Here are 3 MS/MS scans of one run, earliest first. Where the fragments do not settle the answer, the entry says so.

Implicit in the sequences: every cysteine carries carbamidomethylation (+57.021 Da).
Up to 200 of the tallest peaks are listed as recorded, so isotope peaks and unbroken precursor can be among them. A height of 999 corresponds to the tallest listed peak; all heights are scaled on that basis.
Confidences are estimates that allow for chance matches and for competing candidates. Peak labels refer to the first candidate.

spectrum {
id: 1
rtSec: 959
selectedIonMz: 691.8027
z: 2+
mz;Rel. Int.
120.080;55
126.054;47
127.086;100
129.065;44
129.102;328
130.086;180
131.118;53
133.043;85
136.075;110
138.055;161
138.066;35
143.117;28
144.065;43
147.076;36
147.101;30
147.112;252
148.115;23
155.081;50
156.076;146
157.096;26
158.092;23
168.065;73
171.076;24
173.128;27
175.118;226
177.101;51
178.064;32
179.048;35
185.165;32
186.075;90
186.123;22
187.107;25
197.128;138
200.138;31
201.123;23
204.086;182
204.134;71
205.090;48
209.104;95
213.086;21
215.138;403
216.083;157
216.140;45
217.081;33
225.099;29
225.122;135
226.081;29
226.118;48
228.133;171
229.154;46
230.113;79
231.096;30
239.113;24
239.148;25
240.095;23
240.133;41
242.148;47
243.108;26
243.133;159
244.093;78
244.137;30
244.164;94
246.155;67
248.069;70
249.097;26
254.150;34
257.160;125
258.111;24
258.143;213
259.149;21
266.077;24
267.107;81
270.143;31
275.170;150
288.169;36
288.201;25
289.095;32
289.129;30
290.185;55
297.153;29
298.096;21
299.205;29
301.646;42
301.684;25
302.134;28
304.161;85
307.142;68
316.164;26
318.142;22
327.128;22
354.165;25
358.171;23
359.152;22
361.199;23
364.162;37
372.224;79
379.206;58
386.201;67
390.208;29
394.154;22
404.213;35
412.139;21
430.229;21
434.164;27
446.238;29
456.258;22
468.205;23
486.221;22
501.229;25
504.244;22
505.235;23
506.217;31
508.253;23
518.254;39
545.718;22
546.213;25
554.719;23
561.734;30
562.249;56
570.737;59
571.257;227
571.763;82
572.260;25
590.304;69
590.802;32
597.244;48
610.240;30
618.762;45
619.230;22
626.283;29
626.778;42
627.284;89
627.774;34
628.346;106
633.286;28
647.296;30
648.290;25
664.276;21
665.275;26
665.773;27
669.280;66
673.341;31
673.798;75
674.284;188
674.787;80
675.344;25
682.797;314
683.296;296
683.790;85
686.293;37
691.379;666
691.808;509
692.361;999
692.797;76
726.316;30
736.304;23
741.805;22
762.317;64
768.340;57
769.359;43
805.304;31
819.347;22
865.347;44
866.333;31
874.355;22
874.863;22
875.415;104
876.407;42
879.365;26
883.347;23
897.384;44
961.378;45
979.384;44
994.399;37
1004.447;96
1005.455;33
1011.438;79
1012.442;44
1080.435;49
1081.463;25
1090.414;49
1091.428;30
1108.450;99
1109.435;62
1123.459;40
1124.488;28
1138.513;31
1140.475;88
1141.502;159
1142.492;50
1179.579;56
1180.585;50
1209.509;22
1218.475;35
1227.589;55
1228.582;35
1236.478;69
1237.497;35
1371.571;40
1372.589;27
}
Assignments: 147.11 -> y1 +K; 275.17 -> y2 +Q; 404.21 -> y3 +E; 518.25 -> y4 +N; 669.28 -> y5 +E(+21.98); 768.34 -> y6 +V; 897.38 -> y7 +E; 1011.44 -> y8 +N; 506.22 -> y8^2; 1140.48 -> y9 +E; 570.74 -> y9^2; 627.28 -> y10^2 +L; 243.13 -> b2 +EL; 486.22 -> b4 +EN; 865.35 -> b7 +EVE(+21.98); 979.38 -> b8 +N; 1108.45 -> b9 +E; 1236.48 -> b10 +Q; 129.10 -> y1-18; 130.09 -> y1-17; 257.16 -> y2-18; 258.14 -> y2-17; 386.20 -> y3-18; 501.23 -> y4-17; 879.37 -> y7-18; 994.40 -> y8-17; 1123.46 -> y9-17; 561.73 -> y9-18^2; 618.76 -> y10-17^2; 225.12 -> b2-18; 354.17 -> b3-18; 468.21 -> b4-18; 597.24 -> b5-18; 961.38 -> b8-18; 1090.41 -> b9-18; 1218.48 -> b10-18; 215.14 -> a2; 1080.44 -> a9; 682.80 -> prec-18^2; 691.81 -> prec^2; 148.12 -> y1 iso1; 216.14 -> a2 iso1; 244.14 -> b2 iso1; 259.15 -> y2-17 iso1; 683.30 -> prec-18^2 iso1; 1012.44 -> y8 iso1
ID: ELENEVENEQK plus a sodium ion in place of a proton (+21.982 Da), site not determined (probable)

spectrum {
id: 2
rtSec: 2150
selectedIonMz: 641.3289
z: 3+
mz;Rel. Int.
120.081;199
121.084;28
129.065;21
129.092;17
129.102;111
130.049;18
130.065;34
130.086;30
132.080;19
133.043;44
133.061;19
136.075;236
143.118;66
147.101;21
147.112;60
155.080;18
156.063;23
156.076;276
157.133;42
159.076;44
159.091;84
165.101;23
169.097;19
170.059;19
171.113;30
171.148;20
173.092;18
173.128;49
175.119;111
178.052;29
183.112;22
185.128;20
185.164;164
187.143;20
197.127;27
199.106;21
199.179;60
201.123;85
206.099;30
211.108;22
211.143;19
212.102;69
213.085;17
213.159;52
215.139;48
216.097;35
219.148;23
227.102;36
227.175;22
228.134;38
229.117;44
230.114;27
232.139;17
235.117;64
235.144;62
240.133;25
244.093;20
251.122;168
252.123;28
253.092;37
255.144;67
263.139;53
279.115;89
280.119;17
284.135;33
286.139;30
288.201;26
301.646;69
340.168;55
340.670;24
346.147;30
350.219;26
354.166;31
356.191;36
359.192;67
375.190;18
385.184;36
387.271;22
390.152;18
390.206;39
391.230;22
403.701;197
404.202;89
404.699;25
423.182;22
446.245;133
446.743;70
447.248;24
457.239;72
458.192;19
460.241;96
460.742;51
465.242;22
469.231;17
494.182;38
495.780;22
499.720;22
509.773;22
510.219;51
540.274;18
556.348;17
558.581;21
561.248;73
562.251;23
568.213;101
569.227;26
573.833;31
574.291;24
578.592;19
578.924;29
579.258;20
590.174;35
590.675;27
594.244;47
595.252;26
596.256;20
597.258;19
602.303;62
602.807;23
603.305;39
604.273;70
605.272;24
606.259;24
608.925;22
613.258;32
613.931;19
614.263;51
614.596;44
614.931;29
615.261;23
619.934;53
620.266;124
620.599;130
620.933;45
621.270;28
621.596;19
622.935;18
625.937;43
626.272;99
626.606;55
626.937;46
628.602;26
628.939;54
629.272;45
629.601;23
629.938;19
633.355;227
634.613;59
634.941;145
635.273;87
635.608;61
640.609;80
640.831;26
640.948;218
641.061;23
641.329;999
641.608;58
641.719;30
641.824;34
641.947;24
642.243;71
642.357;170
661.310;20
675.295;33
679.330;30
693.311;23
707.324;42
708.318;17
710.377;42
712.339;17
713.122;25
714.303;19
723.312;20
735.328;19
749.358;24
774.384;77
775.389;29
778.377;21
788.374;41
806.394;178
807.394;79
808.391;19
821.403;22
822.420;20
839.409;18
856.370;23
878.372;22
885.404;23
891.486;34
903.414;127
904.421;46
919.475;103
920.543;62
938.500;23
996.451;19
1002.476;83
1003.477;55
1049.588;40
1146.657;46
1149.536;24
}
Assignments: -
ID: no confident match

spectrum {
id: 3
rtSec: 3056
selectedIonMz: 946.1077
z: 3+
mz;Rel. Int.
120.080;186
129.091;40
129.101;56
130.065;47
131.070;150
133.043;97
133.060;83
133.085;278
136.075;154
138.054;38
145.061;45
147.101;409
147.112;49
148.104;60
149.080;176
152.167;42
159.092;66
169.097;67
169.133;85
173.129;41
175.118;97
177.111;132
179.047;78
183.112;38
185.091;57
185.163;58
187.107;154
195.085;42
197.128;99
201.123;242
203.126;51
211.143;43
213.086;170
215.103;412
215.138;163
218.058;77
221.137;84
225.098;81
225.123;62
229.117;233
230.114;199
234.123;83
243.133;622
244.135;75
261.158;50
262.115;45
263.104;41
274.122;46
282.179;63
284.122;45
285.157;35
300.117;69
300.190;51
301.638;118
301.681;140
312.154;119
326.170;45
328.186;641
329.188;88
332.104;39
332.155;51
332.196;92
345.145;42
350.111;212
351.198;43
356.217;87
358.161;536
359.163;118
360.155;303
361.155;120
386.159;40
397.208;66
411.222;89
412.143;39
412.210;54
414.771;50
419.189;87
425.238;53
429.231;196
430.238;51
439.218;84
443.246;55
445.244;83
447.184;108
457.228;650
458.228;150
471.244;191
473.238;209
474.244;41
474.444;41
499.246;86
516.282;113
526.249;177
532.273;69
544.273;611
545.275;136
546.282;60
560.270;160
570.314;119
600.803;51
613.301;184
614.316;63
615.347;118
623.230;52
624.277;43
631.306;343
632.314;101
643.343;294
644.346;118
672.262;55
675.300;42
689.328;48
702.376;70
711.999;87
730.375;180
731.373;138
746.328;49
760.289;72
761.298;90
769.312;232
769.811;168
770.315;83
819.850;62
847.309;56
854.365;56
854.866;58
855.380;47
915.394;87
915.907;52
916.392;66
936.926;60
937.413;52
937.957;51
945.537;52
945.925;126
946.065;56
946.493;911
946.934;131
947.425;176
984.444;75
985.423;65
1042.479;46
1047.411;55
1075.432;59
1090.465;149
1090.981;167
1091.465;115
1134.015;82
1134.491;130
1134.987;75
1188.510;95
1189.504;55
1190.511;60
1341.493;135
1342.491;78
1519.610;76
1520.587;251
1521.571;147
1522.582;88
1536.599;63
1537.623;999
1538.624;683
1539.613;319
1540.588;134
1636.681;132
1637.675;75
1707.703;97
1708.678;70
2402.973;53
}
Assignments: 133.06 -> y1 +N; 350.11 -> y3 +CG; 623.23 -> y5 +CI; 760.29 -> y6 +H; 847.31 -> y7 +S; 1341.49 -> y12; 1537.62 -> y14 +PV; 769.31 -> y14^2; 1636.68 -> y15 +V; 1707.70 -> y16 +A; 854.37 -> y16^2; 984.44 -> y18^2 +FL; 1090.47 -> y20^2 +PD; 1134.02 -> y21^2 +S; 215.10 -> b2 +VD; 328.19 -> b3 +L; 457.23 -> b4 +E; 570.31 -> b5 +I; 1519.61 -> y14-18; 1520.59 -> y14-17; 439.22 -> b4-18; 187.11 -> a2; 300.19 -> a3; 429.23 -> a4; 300.12 -> int(SPD); 332.20 -> int(FLA); 356.22 -> int(LEI); 358.16 -> int(DLE); 360.16 -> int(PDF); 443.25 -> int(LEIS); 447.18 -> int(SPDF); 471.24 -> int(DLEI); 473.24 -> int(PDFL); 544.27 -> int(PDFLA); 643.34 -> int(PDFLAV); 120.08 -> immonium F; 133.04 -> immonium C(cam); 329.19 -> b3 iso1; 359.16 -> int(DLE) iso1; 361.16 -> int(PDF) iso1; 430.24 -> a4 iso1; 458.23 -> b4 iso1; 474.24 -> int(PDFL) iso1; 545.28 -> int(PDFLA) iso1; 546.28 -> int(PDFLA) iso2; 644.35 -> int(PDFLAV) iso1; 769.81 -> y14^2 iso1; 770.32 -> y14^2 iso2; 854.87 -> y16^2 iso1; 1342.49 -> y12 iso1; 1538.62 -> y14 iso1; 1637.68 -> y15 iso1
ID: VDLEISPDFLAVPVGGHENSHCICGN (secure)

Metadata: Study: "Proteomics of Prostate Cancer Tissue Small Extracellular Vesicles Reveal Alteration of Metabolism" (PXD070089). Sample species: Mus musculus. The study compares the proteome of small extracellular vesicles isolated from orthotopic prostate tumours in nude mice with those from normal prostate tissue, to find metabolic changes linked to prostate cancer. Tumours came from implanted luciferase-labelled prostate cancer cells, and tissues were harvested after four weeks. Experimental condition: material: prostate tissue small extracellular vesicles; extract: ultracentrifugation with iodixanol density cushion. Cleaved with trypsin. Recorded with HCD fragmentation (instrument: Q Exactive HF).